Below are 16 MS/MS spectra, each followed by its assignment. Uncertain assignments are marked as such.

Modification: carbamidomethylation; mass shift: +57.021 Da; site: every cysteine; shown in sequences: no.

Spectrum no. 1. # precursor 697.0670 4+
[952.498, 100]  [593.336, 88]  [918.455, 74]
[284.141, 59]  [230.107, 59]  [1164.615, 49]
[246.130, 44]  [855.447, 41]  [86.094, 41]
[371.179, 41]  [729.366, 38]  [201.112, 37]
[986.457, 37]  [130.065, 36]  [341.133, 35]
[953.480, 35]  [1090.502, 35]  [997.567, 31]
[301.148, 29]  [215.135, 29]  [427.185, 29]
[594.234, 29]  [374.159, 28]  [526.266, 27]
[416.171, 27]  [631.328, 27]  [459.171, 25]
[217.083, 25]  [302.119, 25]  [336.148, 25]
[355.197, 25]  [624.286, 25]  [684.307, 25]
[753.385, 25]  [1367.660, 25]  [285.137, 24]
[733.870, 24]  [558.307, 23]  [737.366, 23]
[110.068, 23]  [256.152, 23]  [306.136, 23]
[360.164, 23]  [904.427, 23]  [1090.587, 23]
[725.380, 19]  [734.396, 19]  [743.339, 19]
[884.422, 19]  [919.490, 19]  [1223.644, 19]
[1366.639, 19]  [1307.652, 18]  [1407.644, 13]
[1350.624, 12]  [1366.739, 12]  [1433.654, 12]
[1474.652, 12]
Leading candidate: MEGYPWWPCLVYNHPFDGTFIR
Confidence in the match: uncertain, 60%
Lower-ranked matches: something unlisted, uncertain, 40%
Assignments: {"y5": 593.336, "y7": 855.447, "y8": 952.498, "y11": 1366.639, "y15(2+)": 918.455, "int. PCL": 371.179, "imm(L/I)": 86.094}

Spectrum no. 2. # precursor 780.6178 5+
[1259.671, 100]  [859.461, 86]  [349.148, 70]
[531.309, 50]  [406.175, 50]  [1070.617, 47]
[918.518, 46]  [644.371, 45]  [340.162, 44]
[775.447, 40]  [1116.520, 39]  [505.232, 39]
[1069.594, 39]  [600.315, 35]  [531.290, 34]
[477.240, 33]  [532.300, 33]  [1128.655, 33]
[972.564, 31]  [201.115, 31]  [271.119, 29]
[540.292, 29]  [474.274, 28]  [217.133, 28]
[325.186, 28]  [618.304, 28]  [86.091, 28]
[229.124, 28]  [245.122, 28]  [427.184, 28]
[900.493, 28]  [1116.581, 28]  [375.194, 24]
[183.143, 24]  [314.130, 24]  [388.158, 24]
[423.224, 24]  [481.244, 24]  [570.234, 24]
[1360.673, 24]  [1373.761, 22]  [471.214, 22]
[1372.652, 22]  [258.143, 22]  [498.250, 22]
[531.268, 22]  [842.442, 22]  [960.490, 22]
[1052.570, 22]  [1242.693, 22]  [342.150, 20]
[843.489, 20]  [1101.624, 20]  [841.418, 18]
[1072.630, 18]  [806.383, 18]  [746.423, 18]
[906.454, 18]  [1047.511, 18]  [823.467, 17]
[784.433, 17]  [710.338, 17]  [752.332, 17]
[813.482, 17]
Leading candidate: NSFGVIPSTPLAIHTPLMPNQSIDVSLPLNTLGPVMK
Confidence in the match: probable, 90%
Molecular formula: C176H288N44O51S2
Monoisotopic mass: 3898.0737 Da
Precursor mass error: -5.4 ppm
Assignments: {"y4": 474.274, "y5": 531.290, "y6": 644.371, "y8": 859.461, "y9": 972.564, "y10": 1069.594, "b3": 349.148, "b4": 406.175, "b5": 505.232, "y4-NH3(2+)": 229.124, "y8-NH3": 842.442, "y10-NH3": 1052.570, "b4-H2O": 388.158, "b6-H2O": 600.315, "a5": 477.240, "int. PLN": 325.186}

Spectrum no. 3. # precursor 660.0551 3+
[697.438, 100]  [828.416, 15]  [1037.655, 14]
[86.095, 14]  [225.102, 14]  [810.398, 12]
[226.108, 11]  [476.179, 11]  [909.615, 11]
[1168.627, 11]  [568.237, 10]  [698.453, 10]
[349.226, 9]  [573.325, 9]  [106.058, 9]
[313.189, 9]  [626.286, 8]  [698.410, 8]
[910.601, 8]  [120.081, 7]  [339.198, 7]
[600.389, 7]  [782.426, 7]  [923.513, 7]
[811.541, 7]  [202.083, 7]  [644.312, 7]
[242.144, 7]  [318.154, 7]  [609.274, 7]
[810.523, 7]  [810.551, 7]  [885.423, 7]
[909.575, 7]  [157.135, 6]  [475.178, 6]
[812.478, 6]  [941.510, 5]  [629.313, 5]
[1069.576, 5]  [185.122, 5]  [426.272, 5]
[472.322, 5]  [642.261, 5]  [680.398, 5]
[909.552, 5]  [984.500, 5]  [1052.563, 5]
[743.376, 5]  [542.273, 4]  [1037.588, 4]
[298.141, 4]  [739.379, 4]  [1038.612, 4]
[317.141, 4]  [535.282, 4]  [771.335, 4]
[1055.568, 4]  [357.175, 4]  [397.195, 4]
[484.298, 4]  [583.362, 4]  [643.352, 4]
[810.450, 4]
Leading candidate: AIQIDTWLQVIPQLIAR
Confidence in the match: secure, 99%
Molecular formula: C92H152N24O24
Monoisotopic mass: 1977.1411 Da
Precursor mass error: +1.2 ppm
Assignments: {"y4": 472.322, "y5": 600.389, "y6": 697.438, "y6(2+)": 349.226, "y7": 810.523, "y8": 909.575, "y9": 1037.655, "b3": 313.189, "b4": 426.272, "b7": 828.416, "b8": 941.510, "b9": 1069.576, "b10": 1168.627, "y5-NH3": 583.362, "y6-NH3": 680.398, "b8-H2O": 923.513, "a2": 157.135, "imm(L/I)": 86.095}

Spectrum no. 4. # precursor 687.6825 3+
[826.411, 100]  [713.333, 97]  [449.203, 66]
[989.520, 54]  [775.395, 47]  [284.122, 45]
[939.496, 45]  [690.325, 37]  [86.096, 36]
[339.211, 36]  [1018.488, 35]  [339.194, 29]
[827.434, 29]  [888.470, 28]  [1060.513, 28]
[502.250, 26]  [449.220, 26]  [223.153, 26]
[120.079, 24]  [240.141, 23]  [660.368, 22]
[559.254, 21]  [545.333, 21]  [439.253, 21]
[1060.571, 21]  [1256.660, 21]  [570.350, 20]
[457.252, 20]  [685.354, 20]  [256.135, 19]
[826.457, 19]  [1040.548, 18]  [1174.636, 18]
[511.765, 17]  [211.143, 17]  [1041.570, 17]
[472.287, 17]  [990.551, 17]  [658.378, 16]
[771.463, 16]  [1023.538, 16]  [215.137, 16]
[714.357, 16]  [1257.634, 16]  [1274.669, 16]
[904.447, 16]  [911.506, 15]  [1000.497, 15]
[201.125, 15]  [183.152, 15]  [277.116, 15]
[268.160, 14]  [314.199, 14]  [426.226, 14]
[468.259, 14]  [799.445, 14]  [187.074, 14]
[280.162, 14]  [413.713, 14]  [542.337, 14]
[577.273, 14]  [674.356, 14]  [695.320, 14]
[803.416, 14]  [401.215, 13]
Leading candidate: HISFGGNLITFSPLQPGEF
Confidence in the match: probable, 90%
Molecular formula: C97H141N23O27
Monoisotopic mass: 2060.0367 Da
Precursor mass error: -5.4 ppm
Assignments: {"y4": 449.203, "b7": 713.333, "b8": 826.411, "b8(2+)": 413.713, "b9": 939.496, "b10": 1040.548, "b12": 1274.669, "y2-H2O": 277.116, "y5-H2O": 559.254, "b7-H2O": 695.320, "b10-NH3": 1023.538, "b10-H2O(2+)": 511.765, "b12-H2O": 1256.660, "b12-NH3": 1257.634, "a2": 223.153, "a9": 911.506, "int. PGE": 284.122, "imm(L/I)": 86.096, "imm(F)": 120.079}

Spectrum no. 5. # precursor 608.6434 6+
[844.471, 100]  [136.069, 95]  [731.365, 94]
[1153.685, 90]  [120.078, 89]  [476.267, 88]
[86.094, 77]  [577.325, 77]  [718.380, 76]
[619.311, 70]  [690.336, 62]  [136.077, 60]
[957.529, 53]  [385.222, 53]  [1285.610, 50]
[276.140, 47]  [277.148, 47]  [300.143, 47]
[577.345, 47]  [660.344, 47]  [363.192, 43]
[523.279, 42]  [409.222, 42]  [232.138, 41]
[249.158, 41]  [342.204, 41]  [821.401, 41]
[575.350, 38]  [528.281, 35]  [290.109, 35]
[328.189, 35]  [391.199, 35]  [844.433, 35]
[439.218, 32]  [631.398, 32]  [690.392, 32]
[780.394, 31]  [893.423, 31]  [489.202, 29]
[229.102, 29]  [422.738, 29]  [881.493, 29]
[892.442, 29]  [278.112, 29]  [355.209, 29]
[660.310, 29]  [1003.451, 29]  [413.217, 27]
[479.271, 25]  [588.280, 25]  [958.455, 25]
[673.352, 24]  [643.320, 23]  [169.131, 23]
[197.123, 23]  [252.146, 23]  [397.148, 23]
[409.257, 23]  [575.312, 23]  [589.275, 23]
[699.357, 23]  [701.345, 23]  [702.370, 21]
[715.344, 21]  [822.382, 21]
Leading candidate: LYNLDVFQYELYNPMALYGSVPVLLAHNPHR
Confidence in the match: probable, 90%
Molecular formula: C171H252N42O45S
Monoisotopic mass: 3645.8442 Da
Precursor mass error: -7.5 ppm
Assignments: {"y4": 523.279, "y5": 660.344, "y6": 731.365, "y7(2+)": 422.738, "y8": 957.529, "y8(2+)": 479.271, "y10(2+)": 577.325, "y10(3+)": 385.222, "b3": 391.199, "b5": 619.311, "b6": 718.380, "b10": 1285.610, "y13-NH3(2+)": 690.392, "b6-NH3": 701.345, "a2": 249.158, "int. LDV": 328.189, "int. PVLLAH": 631.398, "imm(L/I)": 86.094, "imm(Y)": 136.077}

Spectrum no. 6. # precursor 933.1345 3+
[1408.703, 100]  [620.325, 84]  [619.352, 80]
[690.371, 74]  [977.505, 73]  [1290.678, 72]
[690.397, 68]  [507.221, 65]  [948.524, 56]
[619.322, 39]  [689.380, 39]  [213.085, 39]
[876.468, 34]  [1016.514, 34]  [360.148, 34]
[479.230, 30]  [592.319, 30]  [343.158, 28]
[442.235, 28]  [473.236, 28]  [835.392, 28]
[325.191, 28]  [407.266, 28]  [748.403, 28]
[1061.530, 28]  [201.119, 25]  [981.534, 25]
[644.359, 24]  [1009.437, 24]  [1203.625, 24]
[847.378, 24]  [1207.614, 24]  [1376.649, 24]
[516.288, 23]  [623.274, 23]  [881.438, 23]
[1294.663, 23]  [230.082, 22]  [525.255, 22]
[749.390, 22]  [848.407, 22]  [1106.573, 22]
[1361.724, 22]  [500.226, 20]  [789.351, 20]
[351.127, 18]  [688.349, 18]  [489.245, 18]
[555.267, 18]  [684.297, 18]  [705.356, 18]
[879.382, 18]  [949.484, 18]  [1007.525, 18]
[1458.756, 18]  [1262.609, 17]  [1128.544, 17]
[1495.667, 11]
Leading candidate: SLKPFDFILDNVGGSTETWAPDFLK
Confidence in the match: probable, 90%
Molecular formula: C131H193N29O39
Monoisotopic mass: 2796.4010 Da
Precursor mass error: -6.9 ppm
Assignments: {"y3": 407.266, "y5": 619.352, "y6": 690.371, "y7": 876.468, "y8": 977.505, "y9": 1106.573, "y10": 1207.614, "y11": 1294.663, "y13": 1408.703, "b8": 948.524, "b11": 1290.678, "int. LDNV": 442.235}

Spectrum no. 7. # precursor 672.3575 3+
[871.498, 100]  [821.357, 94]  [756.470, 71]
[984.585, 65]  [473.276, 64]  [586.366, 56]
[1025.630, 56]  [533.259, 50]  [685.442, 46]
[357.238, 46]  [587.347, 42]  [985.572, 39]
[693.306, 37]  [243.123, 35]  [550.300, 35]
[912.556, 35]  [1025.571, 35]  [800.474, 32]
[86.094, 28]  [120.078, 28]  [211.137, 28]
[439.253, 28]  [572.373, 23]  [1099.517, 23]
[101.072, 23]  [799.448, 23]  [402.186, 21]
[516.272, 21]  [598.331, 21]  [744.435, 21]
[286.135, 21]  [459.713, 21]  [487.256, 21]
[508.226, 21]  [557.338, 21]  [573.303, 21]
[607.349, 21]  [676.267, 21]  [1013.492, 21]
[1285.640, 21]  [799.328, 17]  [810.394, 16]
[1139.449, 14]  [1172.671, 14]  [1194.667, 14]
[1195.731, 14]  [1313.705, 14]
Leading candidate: QQYLCQPLLDAVLANIR
Confidence in the match: secure, 99%
Molecular formula: C89H147N25O26S
Monoisotopic mass: 2014.0670 Da
Precursor mass error: -8.1 ppm
Assignments: {"y4": 473.276, "y5": 586.366, "y6": 685.442, "y7": 756.470, "y8": 871.498, "y9": 984.585, "b5": 693.306, "b6": 821.357, "b5-NH3": 676.267, "b8-H2O": 1013.492, "a1": 101.072, "int. PLLD": 439.253, "imm(L/I)": 86.094}

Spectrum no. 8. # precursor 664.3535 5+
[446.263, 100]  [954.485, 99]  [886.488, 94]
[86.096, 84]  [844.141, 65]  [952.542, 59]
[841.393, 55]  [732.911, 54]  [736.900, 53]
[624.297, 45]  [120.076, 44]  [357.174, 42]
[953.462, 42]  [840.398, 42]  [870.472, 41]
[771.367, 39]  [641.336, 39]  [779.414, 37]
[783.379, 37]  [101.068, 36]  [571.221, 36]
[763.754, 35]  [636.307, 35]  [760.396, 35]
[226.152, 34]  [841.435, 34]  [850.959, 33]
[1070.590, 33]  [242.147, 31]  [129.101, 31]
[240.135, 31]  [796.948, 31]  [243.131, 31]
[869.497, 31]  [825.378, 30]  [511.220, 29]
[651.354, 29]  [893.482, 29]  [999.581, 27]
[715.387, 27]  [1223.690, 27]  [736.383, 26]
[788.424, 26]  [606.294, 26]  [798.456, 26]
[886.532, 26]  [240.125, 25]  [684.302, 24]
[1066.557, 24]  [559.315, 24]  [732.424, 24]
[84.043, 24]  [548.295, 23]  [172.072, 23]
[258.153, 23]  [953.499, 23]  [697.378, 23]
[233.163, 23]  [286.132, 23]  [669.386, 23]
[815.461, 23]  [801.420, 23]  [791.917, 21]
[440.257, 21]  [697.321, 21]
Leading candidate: GNLENLFLQCPKPTLQQISHIAQQLGLEK
Confidence in the match: probable, 90%
Molecular formula: C147H241N41O44S
Monoisotopic mass: 3316.7602 Da
Precursor mass error: -8.7 ppm
Assignments: {"y4": 446.263, "y7": 815.461, "y8": 886.488, "y9": 999.581, "y11": 1223.690, "y13(2+)": 732.911, "y14(2+)": 796.948, "y17(2+)": 952.542, "y20(3+)": 763.754, "y22(3+)": 844.141, "b2": 172.072, "b6": 641.336, "y6-H2O": 669.386, "y14-NH3(2+)": 788.424, "b5-NH3": 511.220, "b6-NH3": 624.297, "b7-NH3": 771.367, "imm(E-H2O)": 84.043, "imm(L/I)": 86.096}

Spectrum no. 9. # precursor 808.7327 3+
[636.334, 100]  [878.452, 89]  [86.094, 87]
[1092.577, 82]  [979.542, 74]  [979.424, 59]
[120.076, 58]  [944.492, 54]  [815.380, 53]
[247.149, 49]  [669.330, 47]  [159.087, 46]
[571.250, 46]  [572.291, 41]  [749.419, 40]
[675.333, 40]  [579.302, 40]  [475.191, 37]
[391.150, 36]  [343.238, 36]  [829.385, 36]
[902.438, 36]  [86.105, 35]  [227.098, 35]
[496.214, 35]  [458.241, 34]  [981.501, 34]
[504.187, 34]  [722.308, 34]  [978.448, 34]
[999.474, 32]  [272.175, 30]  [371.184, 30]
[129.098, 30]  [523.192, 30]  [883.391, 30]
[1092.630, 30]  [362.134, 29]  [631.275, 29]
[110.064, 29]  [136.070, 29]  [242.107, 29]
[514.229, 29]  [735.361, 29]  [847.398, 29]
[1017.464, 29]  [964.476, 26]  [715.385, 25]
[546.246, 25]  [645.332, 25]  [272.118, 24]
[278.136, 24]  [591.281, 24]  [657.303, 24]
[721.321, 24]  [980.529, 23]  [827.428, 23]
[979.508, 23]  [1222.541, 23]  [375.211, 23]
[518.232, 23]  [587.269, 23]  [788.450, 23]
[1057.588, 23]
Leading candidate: VFMEDVGAEPGSILTELGGFEVK
Confidence in the match: probable, 90%
Molecular formula: C109H170N24O36S
Monoisotopic mass: 2423.1930 Da
Precursor mass error: -6.9 ppm
Assignments: {"y6": 636.334, "y7": 749.419, "y7(2+)": 375.211, "y8": 878.452, "y9": 979.508, "y10": 1092.577, "b6": 721.321, "y14-NH3(2+)": 715.385, "imm(L/I)": 86.094}

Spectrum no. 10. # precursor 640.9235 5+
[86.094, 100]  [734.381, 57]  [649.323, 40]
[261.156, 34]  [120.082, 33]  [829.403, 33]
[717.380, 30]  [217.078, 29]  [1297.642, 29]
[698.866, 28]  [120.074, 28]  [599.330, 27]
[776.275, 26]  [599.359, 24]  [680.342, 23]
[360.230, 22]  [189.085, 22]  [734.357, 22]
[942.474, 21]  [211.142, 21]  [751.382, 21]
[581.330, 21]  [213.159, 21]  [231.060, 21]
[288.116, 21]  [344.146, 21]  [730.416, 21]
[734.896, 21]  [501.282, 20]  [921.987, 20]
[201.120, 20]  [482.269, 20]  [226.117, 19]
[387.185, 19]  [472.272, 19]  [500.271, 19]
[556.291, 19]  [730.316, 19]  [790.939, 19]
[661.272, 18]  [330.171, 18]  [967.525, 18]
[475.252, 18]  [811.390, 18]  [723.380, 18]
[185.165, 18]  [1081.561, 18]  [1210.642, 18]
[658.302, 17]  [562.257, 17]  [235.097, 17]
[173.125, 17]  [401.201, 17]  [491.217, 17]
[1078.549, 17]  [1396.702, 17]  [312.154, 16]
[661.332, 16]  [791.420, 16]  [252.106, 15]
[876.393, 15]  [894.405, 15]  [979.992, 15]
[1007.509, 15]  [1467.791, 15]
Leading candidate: VLTDAVDDITSIDDFLAVSENHILEDVNK
Confidence in the match: secure, 99%
Molecular formula: C139H222N34O52
Monoisotopic mass: 3199.5772 Da
Precursor mass error: +1.2 ppm
Assignments: {"y2": 261.156, "y3": 360.230, "y4": 475.252, "y6": 717.380, "y8": 967.525, "y9": 1081.561, "y11": 1297.642, "y11(2+)": 649.323, "y12": 1396.702, "y12(2+)": 698.866, "y13(2+)": 734.381, "y21(3+)": 791.420, "b2": 213.159, "b5": 500.271, "b6": 599.330, "b8": 829.403, "b9": 942.474, "b5-H2O": 482.269, "b6-H2O": 581.330, "b8-H2O": 811.390, "a2": 185.165, "int. DD": 231.060, "int. DDI": 344.146, "int. TDAV": 387.185, "int. LTDA": 401.201, "int. IDDF": 491.217, "imm(L/I)": 86.094, "imm(F)": 120.082}

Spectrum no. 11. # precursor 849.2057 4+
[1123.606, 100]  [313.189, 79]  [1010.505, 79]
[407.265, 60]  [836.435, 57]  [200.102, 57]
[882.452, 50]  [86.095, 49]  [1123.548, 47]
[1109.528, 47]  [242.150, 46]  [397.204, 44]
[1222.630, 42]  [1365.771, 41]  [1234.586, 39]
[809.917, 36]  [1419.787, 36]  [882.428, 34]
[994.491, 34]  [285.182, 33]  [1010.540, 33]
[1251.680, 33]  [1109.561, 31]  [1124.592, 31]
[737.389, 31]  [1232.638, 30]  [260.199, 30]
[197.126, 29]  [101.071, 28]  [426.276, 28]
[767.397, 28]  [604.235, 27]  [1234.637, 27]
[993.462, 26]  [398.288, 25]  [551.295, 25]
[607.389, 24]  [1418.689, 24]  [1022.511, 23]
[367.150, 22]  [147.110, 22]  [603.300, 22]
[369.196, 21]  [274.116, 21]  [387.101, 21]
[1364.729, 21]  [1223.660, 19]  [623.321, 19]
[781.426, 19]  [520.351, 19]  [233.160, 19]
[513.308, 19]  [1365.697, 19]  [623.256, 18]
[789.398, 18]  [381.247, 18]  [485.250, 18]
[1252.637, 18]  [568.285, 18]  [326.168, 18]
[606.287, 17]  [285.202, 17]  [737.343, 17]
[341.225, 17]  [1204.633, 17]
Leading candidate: GAALLSWVNSLHVADPVEAVLQLQDCSIFIK
Confidence in the match: probable, 90%
Molecular formula: C154H245N39O45S
Monoisotopic mass: 3392.7802 Da
Precursor mass error: +4.0 ppm
Assignments: {"y2": 260.199, "y3": 407.265, "y4": 520.351, "y5": 607.389, "y6": 767.397, "y7": 882.428, "y8": 1010.505, "y9": 1123.606, "y11": 1364.729, "b3": 200.102, "b4": 313.189, "b5": 426.276, "b6": 513.308, "b14": 1419.787, "y8-NH3": 993.462, "y10-NH3": 1234.637, "b12-NH3": 1232.638, "a2": 101.071, "imm(L/I)": 86.095}

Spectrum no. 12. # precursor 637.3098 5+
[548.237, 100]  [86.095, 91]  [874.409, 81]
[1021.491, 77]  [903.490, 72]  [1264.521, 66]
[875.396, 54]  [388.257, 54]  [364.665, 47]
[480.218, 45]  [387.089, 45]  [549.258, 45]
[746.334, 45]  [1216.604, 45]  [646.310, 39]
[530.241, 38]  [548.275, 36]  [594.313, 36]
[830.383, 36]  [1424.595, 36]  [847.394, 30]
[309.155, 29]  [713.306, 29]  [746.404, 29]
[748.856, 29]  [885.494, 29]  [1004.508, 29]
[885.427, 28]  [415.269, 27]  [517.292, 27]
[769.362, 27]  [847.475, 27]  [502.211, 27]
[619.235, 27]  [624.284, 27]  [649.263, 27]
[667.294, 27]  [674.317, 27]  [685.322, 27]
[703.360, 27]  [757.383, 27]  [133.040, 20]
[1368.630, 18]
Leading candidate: ERFDPTQFQDCIIQGLTETGTDLEAVAK
Confidence in the match: probable, 90%
Molecular formula: C137H216N36O49S
Monoisotopic mass: 3181.5238 Da
Precursor mass error: -3.5 ppm
Assignments: {"y4": 388.257, "y5": 517.292, "y9": 903.490, "y10": 1004.508, "b4": 548.237, "b6": 746.334, "b7": 874.409, "b8": 1021.491, "b11": 1424.595, "y12-H2O": 1216.604, "b4-H2O": 530.241, "b6-H2O(2+)": 364.665, "imm(L/I)": 86.095}

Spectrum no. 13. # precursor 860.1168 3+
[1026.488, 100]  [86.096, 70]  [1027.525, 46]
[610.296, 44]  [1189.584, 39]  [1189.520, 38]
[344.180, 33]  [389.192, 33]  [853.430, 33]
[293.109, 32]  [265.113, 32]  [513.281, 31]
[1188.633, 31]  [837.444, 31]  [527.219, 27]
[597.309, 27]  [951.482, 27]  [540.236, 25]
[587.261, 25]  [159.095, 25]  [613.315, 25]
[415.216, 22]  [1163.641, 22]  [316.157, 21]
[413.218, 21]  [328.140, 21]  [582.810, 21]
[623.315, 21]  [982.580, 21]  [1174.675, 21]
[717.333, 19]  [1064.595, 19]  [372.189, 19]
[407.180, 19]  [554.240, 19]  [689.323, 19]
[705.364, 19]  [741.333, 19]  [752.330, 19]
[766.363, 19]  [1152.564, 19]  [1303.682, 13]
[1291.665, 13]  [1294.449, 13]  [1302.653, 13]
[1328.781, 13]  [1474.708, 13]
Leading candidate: ITFDYTLPLVLLYPYEQAQYK
Confidence in the match: probable, 90%
Molecular formula: C126H184N24O34
Monoisotopic mass: 2577.3407 Da
Precursor mass error: -4.7 ppm
Assignments: {"y6": 766.363, "y8": 1026.488, "y10": 1302.653, "b6": 741.333, "b8": 951.482, "b10": 1163.641, "imm(L/I)": 86.096}

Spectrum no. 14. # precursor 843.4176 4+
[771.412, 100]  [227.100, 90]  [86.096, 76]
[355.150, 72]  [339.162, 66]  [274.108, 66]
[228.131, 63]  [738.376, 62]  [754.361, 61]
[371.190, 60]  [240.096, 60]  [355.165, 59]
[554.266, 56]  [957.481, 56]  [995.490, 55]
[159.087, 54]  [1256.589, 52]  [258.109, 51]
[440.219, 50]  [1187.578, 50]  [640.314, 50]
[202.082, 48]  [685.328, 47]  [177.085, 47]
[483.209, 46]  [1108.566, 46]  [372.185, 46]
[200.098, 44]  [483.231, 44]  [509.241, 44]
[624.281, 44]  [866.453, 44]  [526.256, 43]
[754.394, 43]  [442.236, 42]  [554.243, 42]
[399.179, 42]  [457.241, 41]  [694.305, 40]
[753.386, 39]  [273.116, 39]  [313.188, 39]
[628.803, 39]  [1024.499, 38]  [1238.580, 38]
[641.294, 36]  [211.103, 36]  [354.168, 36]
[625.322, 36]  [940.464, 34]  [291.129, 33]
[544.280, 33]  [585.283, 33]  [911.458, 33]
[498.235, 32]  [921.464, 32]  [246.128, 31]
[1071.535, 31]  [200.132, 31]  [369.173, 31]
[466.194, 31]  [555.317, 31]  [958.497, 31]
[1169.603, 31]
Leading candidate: QVQTSGGLWTECIAQLSPEQQAAIQELLNSA
Confidence in the match: probable, 90%
Molecular formula: C144H232N40O51S
Monoisotopic mass: 3369.6511 Da
Precursor mass error: -2.9 ppm
Assignments: {"y2": 177.085, "y3": 291.129, "b2": 228.131, "b4": 457.241, "b5": 544.280, "b8": 771.412, "b9": 957.481, "b11": 1187.578, "y3-H2O": 273.116, "y3-NH3": 274.108, "b3-NH3": 339.162, "b4-NH3": 440.219, "b5-H2O": 526.256, "b7-H2O": 640.314, "b7-NH3": 641.294, "b8-H2O": 753.386, "b8-NH3": 754.361, "b9-NH3": 940.464, "int. SGG": 202.082, "int. IAQ": 313.188, "int. IQE": 371.190, "imm(L/I)": 86.096}

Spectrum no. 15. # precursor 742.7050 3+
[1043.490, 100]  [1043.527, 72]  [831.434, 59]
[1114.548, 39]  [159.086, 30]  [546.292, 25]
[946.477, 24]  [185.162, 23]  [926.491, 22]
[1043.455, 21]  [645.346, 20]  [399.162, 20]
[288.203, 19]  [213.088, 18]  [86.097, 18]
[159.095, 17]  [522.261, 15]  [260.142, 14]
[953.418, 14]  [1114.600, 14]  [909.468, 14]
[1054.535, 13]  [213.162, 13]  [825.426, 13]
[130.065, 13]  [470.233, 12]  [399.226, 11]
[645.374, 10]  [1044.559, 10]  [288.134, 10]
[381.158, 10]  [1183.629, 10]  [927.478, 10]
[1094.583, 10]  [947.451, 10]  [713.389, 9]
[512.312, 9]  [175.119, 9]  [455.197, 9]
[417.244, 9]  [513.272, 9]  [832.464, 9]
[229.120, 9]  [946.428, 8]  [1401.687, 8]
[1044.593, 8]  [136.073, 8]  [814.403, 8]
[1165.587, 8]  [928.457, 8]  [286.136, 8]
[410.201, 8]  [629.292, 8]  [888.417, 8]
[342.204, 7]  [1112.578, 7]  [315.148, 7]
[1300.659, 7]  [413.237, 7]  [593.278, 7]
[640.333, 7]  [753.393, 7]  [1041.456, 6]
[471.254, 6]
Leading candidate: LVEGLQGQTWAPDWVEELR
Confidence in the match: secure, 99%
Molecular formula: C101H152N26O31
Monoisotopic mass: 2225.1117 Da
Precursor mass error: -8.3 ppm
Assignments: {"y1": 175.119, "y2": 288.203, "y3": 417.244, "y4": 546.292, "y5": 645.346, "y6": 831.434, "y7": 946.477, "y8": 1043.527, "y8(2+)": 522.261, "y9": 1114.548, "y11": 1401.687, "b2": 213.162, "b3": 342.204, "b4": 399.226, "b5": 512.312, "b9": 926.491, "b10": 1112.578, "b11": 1183.629, "y6-NH3": 814.403, "y7-H2O": 928.457, "b9-NH3": 909.468, "b10-H2O": 1094.583, "b11-H2O": 1165.587, "a2": 185.162, "int. PD": 213.088, "int. VE": 229.120, "int. TW-CO": 260.142, "int. TW": 288.134, "imm(L/I)": 86.097}

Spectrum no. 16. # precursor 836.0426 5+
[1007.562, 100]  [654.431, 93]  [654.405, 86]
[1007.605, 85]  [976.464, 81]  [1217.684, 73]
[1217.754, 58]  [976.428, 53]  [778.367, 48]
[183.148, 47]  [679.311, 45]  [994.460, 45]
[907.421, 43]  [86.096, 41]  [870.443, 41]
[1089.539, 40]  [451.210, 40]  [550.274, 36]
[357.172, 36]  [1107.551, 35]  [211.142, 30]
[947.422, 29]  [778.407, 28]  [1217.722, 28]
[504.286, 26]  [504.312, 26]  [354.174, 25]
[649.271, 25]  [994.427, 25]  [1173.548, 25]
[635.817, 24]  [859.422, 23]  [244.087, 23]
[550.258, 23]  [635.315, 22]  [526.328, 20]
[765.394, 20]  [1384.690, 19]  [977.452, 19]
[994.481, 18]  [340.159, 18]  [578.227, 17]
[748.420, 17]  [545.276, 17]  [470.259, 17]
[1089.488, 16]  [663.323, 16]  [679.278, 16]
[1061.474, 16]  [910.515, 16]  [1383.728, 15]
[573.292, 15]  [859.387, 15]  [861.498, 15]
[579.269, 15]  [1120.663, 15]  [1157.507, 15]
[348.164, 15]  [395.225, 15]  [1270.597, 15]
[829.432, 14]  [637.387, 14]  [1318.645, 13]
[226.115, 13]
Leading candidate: NAQHVEVESIPLPDMPHAPSNILIQDIPLPGAQPPSILK
Confidence in the match: probable, 90%
Molecular formula: C188H303N49O56S
Monoisotopic mass: 4175.2089 Da
Precursor mass error: -7.7 ppm
Assignments: {"y6": 654.431, "y10": 1007.605, "y11": 1120.663, "y12": 1217.722, "b4": 451.210, "b5": 550.274, "b6": 679.311, "b6(2+)": 340.159, "b8": 907.421, "b9": 994.460, "b10": 1107.551, "b14(2+)": 765.394, "y6-NH3": 637.387, "b9-H2O": 976.464, "b9-NH3": 977.452, "b10-H2O": 1089.539, "b10-H2O(2+)": 545.276, "int. LIQD": 470.259, "imm(L/I)": 86.096}

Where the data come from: Source organism: Homo sapiens. Digestion protease: trypsin. Instrument = TripleTOF 5600.